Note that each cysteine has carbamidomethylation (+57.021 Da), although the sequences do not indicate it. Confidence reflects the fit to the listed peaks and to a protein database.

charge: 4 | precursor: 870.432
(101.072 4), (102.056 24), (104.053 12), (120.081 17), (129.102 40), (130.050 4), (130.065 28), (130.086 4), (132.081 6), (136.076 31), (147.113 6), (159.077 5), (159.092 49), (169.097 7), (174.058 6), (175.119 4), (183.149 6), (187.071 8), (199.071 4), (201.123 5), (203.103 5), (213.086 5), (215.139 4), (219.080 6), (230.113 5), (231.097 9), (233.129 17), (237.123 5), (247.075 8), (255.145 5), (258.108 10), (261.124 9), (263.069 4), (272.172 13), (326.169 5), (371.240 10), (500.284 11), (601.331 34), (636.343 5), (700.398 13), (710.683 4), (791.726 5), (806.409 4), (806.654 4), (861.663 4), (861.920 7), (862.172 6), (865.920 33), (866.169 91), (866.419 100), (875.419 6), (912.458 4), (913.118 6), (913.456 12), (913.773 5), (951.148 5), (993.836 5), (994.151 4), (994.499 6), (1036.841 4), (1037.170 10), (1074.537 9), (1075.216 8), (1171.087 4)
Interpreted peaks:
101.072	a1+
102.056	immonium E
129.102	y1-H2O+
130.086	y1-NH3+
147.113	y1+
230.113	a2+
258.108	b2+
636.343	y10++
710.683	y17+++
865.920	parent-H2O++++
866.169	parent-NH3++++
866.419	parent-NH3++++ isotope
875.419	y21+++
913.118	y22+++
913.456	y22+++ isotope
993.836	y24+++
1036.841	y25+++
1037.170	y25+++ isotope
1074.537	y26+++
Possible sequences: {"QELEEILHDLESRVEEEEERNQILQNEK": "highly likely"}
PTMs: none
Molecular formula: C145H236N42O57
Calculated monoisotopic mass: 3477.6859 Da
Bonds covered: 8 of 27
Source protein: Myosin-10 (MYH10, P35580)
Location: 918-945
Protein's organism: Homo sapiens
Measured neutral mass: 3477.699 Da

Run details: The sample derives from Homo sapiens. Sample conditions: strain: HUVEC; material: endothelial cell lysate immunoprecipitate; method: nanoLC-MS/MS Q Exactive, label-free DDA. The proteins underwent trypsin digestion. Fragmentation type: HCD.